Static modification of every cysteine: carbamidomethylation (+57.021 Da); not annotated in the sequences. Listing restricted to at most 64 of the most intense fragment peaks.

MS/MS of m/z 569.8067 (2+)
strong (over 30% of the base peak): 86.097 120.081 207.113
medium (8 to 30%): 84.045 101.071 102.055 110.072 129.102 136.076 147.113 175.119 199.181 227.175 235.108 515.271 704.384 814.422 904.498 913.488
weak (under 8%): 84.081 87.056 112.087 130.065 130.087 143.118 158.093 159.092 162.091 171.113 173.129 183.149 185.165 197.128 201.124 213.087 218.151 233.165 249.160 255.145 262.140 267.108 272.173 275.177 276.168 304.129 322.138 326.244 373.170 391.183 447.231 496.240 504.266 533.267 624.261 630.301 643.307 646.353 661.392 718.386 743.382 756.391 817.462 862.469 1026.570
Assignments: {"y1": 147.113, "y2": 262.140, "y3": 391.183, "y4": 504.266, "y6": 704.384, "y7": 817.462, "y8": 904.498, "b2": 235.108, "b3": 322.138, "y1-18": 129.102, "y1-17": 130.087, "y3-18": 373.170, "b3-18": 304.129, "a2": 207.113, "int. SI-28": 173.129, "int. IL-28": 199.181, "int. SI": 201.124, "int. IL": 227.175, "immonium E-18": 84.045, "immonium K-17": 84.081, "immonium L/I": 86.097, "immonium E": 102.055, "immonium F": 120.081}
Interpretation: SFSISILEDK, confident
PTMs: none
Monoisotopic mass: 1137.5918 Da
Precursor mass error: +6.2 ppm
Intensity explained: 62%
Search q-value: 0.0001
Precursor neutral mass: 1137.599 Da
Residues whose order the peaks leave open: S1-F2, S5-I6
Apparently also in the isolation window: EHVEEISELFYDAK/3 at m/z 570.27, with y2 218.151, b2 267.108, y4 496.240, b5 624.261, y5 643.307, y6 756.391

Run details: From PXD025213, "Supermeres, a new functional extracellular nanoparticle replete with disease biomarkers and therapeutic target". Sample from Homo sapiens. The enzyme used for digestion was trypsin. MS/MS on Q Exactive Plus, fragmentation by HCD.